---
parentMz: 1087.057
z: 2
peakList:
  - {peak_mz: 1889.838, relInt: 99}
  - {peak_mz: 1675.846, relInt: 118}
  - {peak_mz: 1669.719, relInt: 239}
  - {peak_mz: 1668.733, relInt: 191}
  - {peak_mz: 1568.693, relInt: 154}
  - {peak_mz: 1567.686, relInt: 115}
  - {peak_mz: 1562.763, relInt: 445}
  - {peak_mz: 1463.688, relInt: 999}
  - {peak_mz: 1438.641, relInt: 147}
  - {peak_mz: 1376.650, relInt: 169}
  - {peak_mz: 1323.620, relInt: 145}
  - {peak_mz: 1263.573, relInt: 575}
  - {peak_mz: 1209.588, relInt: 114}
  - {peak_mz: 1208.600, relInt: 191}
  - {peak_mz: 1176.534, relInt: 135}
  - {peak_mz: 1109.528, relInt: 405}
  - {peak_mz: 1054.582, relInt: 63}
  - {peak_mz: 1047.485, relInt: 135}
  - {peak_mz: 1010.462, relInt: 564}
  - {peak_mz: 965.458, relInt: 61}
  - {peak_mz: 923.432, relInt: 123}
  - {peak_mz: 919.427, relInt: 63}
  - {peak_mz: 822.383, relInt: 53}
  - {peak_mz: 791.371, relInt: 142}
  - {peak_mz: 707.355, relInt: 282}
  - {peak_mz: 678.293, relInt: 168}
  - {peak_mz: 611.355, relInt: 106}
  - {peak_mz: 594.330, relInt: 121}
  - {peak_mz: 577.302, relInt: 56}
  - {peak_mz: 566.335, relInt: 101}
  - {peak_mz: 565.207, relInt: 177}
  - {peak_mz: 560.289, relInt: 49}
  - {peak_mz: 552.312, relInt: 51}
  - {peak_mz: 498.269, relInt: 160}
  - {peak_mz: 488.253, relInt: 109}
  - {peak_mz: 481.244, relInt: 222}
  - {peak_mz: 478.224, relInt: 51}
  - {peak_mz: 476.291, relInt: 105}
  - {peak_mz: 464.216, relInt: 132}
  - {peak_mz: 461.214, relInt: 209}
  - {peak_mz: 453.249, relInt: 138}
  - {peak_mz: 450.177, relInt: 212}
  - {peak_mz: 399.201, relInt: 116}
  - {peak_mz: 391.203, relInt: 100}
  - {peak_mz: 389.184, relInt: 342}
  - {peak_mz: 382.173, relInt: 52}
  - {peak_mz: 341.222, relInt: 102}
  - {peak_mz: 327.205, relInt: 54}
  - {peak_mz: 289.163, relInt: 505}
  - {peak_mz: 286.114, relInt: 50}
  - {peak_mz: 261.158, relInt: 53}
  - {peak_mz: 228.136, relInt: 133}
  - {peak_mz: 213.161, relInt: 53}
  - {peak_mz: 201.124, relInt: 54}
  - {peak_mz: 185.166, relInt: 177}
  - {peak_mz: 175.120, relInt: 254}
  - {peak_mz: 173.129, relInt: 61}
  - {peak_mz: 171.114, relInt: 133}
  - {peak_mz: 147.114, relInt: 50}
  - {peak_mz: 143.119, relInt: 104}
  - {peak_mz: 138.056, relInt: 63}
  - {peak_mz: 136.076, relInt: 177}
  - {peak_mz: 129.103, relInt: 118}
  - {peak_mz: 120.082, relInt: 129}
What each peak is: {"int SL-CO": 173.129, "y1": 175.120, "a2": 185.166, "int SL": 201.124, "b2": 213.161, "int NL": 228.136, "int GNN": 286.114, "int NLV": 327.205, "int GNNL": 399.201, "y3": 450.177, "b5-NH3": 481.244, "b5": 498.269, "y4": 565.207, "b6-NH3": 594.330, "b6": 611.355, "y5": 678.293, "y6": 791.371, "y7": 919.427, "y8": 1047.485, "y9": 1176.534, "y10": 1263.573, "y11": 1376.650, "y12": 1463.688, "y13": 1562.763, "y14": 1675.846}
Leading candidate: IVGNNLVSLSEQQLLDC(cam)DR - near certain
Mods: carbamidomethylation on C17; Formula: C90H153N27O33S; Calculated monoisotopic mass: 2172.0845 Da; Matched intensity: 45%; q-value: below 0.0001; Observed mass: 2172.099 Da; Order not shown by the fragments: I1-V2, G3-N5, C17-D18

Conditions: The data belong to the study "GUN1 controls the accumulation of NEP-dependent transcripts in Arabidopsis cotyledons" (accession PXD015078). Sample source (organism): Arabidopsis thaliana. The sample: strain: Col-0; genotype: wild type; material: seedlings (cotyledons); treatment: lincomycin; time: 6 days after sowing; extract: soluble protein fraction. The protein sample was treated with trypsin for digestion. Data acquired on Q Exactive.